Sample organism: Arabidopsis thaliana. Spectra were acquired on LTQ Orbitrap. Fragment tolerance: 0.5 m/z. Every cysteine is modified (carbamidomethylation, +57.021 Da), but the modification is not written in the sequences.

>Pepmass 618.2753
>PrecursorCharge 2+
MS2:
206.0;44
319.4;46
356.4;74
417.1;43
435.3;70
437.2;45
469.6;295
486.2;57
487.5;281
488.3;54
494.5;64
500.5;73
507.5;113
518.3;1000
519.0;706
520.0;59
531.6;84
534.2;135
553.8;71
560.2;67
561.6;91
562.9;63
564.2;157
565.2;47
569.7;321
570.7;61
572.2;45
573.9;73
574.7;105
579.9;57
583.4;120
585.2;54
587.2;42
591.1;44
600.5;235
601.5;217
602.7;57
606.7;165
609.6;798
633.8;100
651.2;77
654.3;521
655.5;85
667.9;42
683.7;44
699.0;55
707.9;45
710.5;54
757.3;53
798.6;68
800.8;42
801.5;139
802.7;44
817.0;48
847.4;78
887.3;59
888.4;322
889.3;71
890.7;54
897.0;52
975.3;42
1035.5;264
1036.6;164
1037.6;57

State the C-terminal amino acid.
The residue is arginine (R).

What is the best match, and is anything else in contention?
SIFSFS(+79.97)PASGR
Confidence in the match: confident

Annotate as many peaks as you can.
319.4	y3
654.3	y6
801.5	y7
888.4	y8
1035.5	y9
518.3	y9++
574.7	y10++
435.3	b4
469.6	y9-H3PO4++
569.7	prec-H3PO4++
609.6	prec-H2O++
655.5	y6 isotope
889.3	y8 isotope
1036.6	y9 isotope

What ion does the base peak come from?
You are looking at y9++ at m/z 518.3, which corresponds to the last 9 residues (FSFSPASGR), charge 2+.

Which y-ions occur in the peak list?
y3, y6, y7, y8, y9 and y10.

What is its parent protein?
Uncharacterized protein At1g76070 (At1g76070, Q9SGS5), residues 139 to 149.

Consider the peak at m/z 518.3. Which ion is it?
The peak at m/z 518.3 belongs to y9++, i.e. the last 9 residues (FSFSPASGR), charge 2+.